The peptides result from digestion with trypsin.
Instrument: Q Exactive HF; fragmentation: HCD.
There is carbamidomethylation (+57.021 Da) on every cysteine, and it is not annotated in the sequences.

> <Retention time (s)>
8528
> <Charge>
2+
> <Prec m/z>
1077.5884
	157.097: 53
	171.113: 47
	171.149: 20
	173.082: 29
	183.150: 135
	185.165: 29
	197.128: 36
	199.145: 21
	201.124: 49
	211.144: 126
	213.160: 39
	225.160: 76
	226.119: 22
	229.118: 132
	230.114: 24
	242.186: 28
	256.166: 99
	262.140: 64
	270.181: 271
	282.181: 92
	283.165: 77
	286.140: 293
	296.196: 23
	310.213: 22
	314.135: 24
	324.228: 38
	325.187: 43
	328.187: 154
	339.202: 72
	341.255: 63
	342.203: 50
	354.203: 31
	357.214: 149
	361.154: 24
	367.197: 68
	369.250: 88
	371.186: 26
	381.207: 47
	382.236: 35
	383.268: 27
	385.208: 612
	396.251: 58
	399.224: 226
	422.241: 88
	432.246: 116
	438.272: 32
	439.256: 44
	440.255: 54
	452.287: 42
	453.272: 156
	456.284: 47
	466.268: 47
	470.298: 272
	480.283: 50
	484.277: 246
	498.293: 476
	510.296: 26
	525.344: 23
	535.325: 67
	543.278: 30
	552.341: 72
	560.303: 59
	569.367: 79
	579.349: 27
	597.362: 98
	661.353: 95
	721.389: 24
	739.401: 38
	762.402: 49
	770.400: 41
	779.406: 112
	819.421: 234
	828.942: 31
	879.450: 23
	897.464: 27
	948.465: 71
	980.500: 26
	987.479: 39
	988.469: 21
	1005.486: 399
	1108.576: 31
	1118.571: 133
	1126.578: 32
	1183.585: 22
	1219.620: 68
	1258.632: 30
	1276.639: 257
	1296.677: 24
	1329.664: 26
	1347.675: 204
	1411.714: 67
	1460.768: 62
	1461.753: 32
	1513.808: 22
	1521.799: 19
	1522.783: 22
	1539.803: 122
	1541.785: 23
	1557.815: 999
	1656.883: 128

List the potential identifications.
LDLGVVPLAGTIGEGTTQGLDK
Chance of being right: 99%

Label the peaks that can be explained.
262.140 [y2 +DK], 432.246 [y4 +GL], 560.303 [y5 +Q], 661.353 [y6 +T], 762.402 [y7 +T], 819.421 [y8 +G], 948.465 [y9 +E], 1005.486 [y10 +G], 1118.571 [y11 +I], 1219.620 [y12 +T], 1276.639 [y13 +G], 1347.675 [y14 +A], 1460.768 [y15 +L], 1557.815 [y16 +P], 779.406 [y16 2+], 1656.883 [y17 +V], 828.942 [y17 2+], 229.118 [b2 +LD], 342.203 [b3 +L], 399.224 [b4 +G], 498.293 [b5 +V], 597.362 [b6 +V], 357.214 [y3-H2O], 543.278 [y5-NH3], 987.479 [y10-H2O], 1258.632 [y13-H2O], 1329.664 [y14-H2O], 1539.803 [y16-H2O], 770.400 [y16-H2O 2+], 480.283 [b5-H2O], 579.349 [b6-H2O], 201.124 [a2], 470.298 [a5], 569.367 [a6], 157.097 [int GV], 171.113 [int LG], 171.149 [int VV-CO], 183.150 [int PL-CO], 197.128 [int VP], 199.145 [int VV], 211.144 [int PL], 230.114 [int TQ], 256.166 [int GVV], 270.181 [int LGV], 282.181 [int PLA], 286.140 [int DLG], 296.196 [int VVP], 310.213 [int VPL], 339.202 [int PLAG], 369.250 [int LGVV], 385.208 [int DLGV]

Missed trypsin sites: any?
The peptide contains none.

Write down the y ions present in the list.
y2, y4, y5, y6, y7, y8, y9, y10, y11, y12, y13, y14, y15, y16 and y17.

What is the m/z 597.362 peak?
m/z 597.362 corresponds to b6, i.e. the first 6 residues (LDLGVV), charge 1+.